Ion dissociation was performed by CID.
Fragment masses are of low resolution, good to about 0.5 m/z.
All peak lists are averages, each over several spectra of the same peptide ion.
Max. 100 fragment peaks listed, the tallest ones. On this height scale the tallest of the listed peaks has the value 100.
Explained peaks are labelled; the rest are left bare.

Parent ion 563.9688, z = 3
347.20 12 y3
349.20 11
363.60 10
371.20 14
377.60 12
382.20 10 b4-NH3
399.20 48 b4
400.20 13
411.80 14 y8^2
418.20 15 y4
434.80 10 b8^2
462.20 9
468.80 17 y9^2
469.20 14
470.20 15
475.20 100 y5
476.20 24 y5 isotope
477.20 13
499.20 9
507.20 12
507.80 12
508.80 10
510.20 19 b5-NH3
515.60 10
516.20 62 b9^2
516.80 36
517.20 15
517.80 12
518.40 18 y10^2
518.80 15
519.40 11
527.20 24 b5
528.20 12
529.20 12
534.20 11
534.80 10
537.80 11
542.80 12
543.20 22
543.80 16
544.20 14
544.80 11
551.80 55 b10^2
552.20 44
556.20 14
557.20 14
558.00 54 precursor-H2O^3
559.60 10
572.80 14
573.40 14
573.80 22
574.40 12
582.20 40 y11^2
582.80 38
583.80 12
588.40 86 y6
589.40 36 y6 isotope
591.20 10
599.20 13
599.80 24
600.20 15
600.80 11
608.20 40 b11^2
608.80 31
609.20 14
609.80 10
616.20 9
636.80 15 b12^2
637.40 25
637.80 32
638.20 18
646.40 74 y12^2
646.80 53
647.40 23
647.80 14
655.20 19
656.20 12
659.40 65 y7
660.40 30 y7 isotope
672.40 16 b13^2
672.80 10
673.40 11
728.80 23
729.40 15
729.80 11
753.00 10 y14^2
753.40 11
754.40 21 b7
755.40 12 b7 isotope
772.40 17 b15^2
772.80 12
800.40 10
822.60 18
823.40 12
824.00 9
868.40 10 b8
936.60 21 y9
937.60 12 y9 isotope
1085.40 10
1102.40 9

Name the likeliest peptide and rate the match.
GQNVQQVNYAIGALSK (0.99)

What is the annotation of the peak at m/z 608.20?
m/z 608.20 is due to b11^2, that is, the first 11 residues (GQNVQQVNYAI), charge 2+.

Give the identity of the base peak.
mz=475.20; ion=y5; description=the last 5 residues (GALSK), charge 1+

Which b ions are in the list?
b4, b5, b7, b8, b9, b10, b11, b12, b13 and b15.